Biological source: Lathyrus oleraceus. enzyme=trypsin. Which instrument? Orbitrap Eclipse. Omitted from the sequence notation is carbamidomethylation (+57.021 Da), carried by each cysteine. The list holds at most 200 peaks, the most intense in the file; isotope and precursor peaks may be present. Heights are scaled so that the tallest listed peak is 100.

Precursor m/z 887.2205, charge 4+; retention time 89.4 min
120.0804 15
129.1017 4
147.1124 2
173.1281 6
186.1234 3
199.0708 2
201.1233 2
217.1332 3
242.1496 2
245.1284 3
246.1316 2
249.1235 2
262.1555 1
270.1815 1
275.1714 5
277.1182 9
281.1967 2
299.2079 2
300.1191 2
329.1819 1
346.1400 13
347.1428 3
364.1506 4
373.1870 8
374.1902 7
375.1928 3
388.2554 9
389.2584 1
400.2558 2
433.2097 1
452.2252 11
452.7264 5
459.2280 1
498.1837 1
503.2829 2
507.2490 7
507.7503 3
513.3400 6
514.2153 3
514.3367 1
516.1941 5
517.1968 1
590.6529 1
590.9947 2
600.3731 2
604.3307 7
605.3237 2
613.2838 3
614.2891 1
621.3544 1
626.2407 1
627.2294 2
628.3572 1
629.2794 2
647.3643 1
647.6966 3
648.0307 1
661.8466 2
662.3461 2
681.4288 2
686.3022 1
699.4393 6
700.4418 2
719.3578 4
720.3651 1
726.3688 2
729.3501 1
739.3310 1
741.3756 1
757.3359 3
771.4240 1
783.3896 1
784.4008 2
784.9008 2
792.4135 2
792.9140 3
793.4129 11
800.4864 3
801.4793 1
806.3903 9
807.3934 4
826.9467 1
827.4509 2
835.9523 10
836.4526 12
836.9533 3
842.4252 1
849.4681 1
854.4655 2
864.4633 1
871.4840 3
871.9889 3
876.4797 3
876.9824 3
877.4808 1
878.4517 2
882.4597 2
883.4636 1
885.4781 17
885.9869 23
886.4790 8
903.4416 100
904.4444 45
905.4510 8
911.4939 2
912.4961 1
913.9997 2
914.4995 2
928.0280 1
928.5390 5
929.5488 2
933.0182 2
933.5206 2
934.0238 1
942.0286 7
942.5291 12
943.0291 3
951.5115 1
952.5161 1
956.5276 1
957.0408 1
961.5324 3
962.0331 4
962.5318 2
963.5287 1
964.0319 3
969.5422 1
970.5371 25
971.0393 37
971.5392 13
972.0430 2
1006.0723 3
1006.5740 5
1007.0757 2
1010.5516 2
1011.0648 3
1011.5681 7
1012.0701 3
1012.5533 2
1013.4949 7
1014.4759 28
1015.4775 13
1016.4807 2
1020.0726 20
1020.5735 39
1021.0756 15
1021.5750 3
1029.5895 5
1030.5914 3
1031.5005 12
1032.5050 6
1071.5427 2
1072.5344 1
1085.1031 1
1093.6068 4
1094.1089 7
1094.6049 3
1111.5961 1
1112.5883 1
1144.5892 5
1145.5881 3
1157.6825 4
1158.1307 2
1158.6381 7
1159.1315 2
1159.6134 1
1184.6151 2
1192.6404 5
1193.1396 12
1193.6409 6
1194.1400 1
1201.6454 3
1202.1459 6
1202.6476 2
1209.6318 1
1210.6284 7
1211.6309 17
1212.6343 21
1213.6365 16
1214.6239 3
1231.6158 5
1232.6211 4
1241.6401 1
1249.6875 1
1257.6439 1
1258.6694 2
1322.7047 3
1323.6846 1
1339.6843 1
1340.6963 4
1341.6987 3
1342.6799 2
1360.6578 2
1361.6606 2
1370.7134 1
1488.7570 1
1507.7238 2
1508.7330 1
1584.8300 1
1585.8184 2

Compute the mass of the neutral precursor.
3544.853 Da, the result of (m/z minus 1.00728) times 4.

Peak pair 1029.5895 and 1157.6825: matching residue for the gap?
They sit 128.0930 apart, and that matches lysine (K) (residue mass 128.0950).

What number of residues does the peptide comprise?
34 residues.

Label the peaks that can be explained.
120.0804 = F immonium, 129.1017 = y1-H2O, 147.1124 = y1, 186.1234 = b2, 201.1233 = y2-NH3, 242.1496 = internal IQ, 249.1235 = internal FE-CO, 270.1815 = internal VIG, 275.1714 = y3, 277.1182 = internal FE, 281.1967 = b3-H2O, 299.2079 = b3, 300.1191 = internal PSD, 329.1819 = internal VTQ, 346.1400 = internal FES-H2O, 347.1428 = internal FES-H2O isotope, 364.1506 = internal FES, 388.2554 = y4, 389.2584 = y4 isotope, 400.2558 = b4, 433.2097 = internal GVFE, 452.2252 = y9^2, 452.7264 = y9^2 isotope, 503.2829 = y5, 507.2490 = y10-H2O^2, 507.7503 = y10-H2O^2 isotope, 513.3400 = b5, 514.2153 = internal PETGE, 516.1941 = internal PSDTD, 517.1968 = internal PSDTD isotope, 600.3731 = b6, 604.3307 = y6, 613.2838 = internal PETGEV, 614.2891 = internal PETGEV isotope, 628.3572 = b18^3, 629.2794 = internal PSDTDL, 647.3643 = b19^3, 647.6966 = b19^3 isotope, 648.0307 = b19^3 2nd isotope, 681.4288 = b7-H2O, 699.4393 = b7, 700.4418 = b7 isotope, 719.3578 = y7, 720.3651 = y7 isotope, 771.4240 = b15^2, 800.4864 = b8, 806.3903 = y8, 807.3934 = y8 isotope, 826.9467 = b16-H2O^2, 827.4509 = b16-H2O^2 isotope, 835.9523 = b16^2, 836.4526 = b16^2 isotope, 836.9533 = b16^2 2nd isotope, 876.4797 = b17-H2O^2, 876.9824 = b17-H2O^2 isotope, 877.4808 = b17-H2O^2 2nd isotope, 885.4781 = b17^2, 885.9869 = b17^2 isotope, 903.4416 = y9, 904.4444 = y9 isotope, 905.4510 = y9 2nd isotope, 928.5390 = b9, 929.5488 = b9 isotope, 933.0182 = b18-H2O^2, 933.5206 = b18-H2O^2 isotope, 934.0238 = b18-H2O^2 2nd isotope, 942.0286 = b18^2, 942.5291 = b18^2 isotope, 943.0291 = b18^2 2nd isotope, 961.5324 = b19-H2O^2, 962.0331 = b19-NH3^2, 962.5318 = b19-NH3^2 isotope, 970.5371 = b19^2, 971.0393 = b19^2 isotope, 971.5392 = b19^2 2nd isotope, 972.0430 = b19^2 3rd isotope, 1011.0648 = b20-H2O^2, 1013.4949 = y10-H2O, 1014.4759 = y10-NH3, 1015.4775 = y10-NH3 isotope, 1016.4807 = y10-NH3 2nd isotope, 1020.0726 = b20^2, 1020.5735 = b20^2 isotope, 1021.0756 = b20^2 2nd isotope, 1021.5750 = b20^2 3rd isotope, 1029.5895 = b10, 1030.5914 = b10 isotope, 1031.5005 = y10, 1032.5050 = y10 isotope, 1085.1031 = b21-NH3^2, 1093.6068 = b21^2, 1094.1089 = b21^2 isotope, 1094.6049 = b21^2 2nd isotope, 1144.5892 = y11, 1145.5881 = y11 isotope, 1157.6825 = b11, 1158.1307 = b22^2, 1192.6404 = b23-H2O^2, 1193.1396 = b23-NH3^2, 1193.6409 = b23-NH3^2 isotope, 1194.1400 = b23-NH3^2 2nd isotope, 1201.6454 = b23^2, 1202.1459 = b23^2 isotope, 1202.6476 = b23^2 2nd isotope, 1231.6158 = y12, 1232.6211 = y12 isotope, 1360.6578 = y13, 1361.6606 = y13 isotope, 1507.7238 = y14, 1508.7330 = y14 isotope

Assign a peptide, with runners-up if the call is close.
GKITLSVTQTKPETGEVIGVFESIQPSDTDLGAK (99%)

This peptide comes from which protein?
Oxygen-evolving enhancer protein 1, chloroplastic (PSBO, P14226, Pisum sativum), residues 279 to 312 (other genes whose proteins hold it: 1).